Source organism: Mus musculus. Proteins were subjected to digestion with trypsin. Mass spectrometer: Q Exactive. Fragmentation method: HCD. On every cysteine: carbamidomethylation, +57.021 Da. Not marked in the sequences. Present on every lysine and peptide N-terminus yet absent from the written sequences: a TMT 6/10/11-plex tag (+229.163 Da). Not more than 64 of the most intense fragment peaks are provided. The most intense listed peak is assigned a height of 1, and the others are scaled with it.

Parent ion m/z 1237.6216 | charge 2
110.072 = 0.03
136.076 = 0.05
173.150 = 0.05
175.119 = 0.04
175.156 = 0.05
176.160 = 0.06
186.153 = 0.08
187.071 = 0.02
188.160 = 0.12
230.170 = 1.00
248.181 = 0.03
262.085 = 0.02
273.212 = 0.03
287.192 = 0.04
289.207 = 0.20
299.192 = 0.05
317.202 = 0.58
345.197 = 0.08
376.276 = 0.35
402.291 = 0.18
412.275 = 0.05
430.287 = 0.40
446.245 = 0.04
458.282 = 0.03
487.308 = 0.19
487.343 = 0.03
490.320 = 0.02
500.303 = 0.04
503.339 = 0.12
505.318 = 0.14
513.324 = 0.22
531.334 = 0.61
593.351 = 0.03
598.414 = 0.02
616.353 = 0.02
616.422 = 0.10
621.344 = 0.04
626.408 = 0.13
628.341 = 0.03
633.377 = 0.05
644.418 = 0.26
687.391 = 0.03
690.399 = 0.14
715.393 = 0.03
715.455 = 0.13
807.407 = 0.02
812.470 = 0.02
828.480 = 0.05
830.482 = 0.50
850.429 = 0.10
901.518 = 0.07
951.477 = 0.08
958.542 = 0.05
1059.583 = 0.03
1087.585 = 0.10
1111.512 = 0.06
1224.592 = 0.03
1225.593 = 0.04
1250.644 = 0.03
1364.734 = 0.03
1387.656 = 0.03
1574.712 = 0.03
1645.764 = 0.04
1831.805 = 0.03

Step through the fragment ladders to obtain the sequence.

The 2+ precursor ion, m/z 1237.6216, has neutral mass 2473.229 Da.

y series, reading in from the C-terminus, initial value water plus a proton (19.018):
y1 376.276: +357.258 = K(+229.16)
y2 505.318: +129.042 = E
y3 633.377: +128.059 = Q
y4 690.399: +57.022 = G
y5 850.429: +160.030 = C(+57.02)
y6 951.477: +101.048 = T
y7 1111.512: +160.035 = C(+57.02)
y8 1224.592: +113.080 = L/I
y9 1387.656: +163.064 = Y
What is left from the last y ion to MH+: 1086.58 = an unresolved gap

For the b series, read from the N-terminus and start from a proton (1.007):
b1 317.202: +316.195 = S with the terminal +229.16
b2 430.287: +113.085 = L/I
b3 531.334: +101.047 = T
b4 644.418: +113.084 = L/I
b5 715.455: +71.037 = A
b6 830.482: +115.027 = D
b7 901.518: +71.036 = A
b8 958.542: +57.024 = G
b9 1087.585: +129.043 = E
b10 1250.644: +163.059 = Y

The match is SLTIADAGEYLCTCGQEK (calculated mass 2473.223 Da). The ladders do not distinguish L from I.

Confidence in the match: confident
Ion assignments:
- 376.276: y1+
- 505.318: y2+
- 633.377: y3+
- 690.399: y4+
- 850.429: y5+
- 951.477: y6+
- 1111.512: y7+
- 1224.592: y8+
- 1387.656: y9+
- 317.202: b1+
- 430.287: b2+
- 531.334: b3+
- 644.418: b4+
- 715.455: b5+
- 830.482: b6+
- 901.518: b7+
- 958.542: b8+
- 1087.585: b9+
- 1250.644: b10+
- 487.308: y2-H2O+
- 616.353: y3-NH3+
- 412.275: b2-H2O+
- 513.324: b3-H2O+
- 626.408: b4-H2O+
- 812.470: b6-H2O+
- 289.207: a1+
- 402.291: a2+
- 503.339: a3+
- 616.422: a4+
- 1059.583: a9+
- 187.071: AD internal
- 262.085: CT internal
- 136.076: immonium Y
- 230.170: intact tag
- 1225.593: y8+ 13C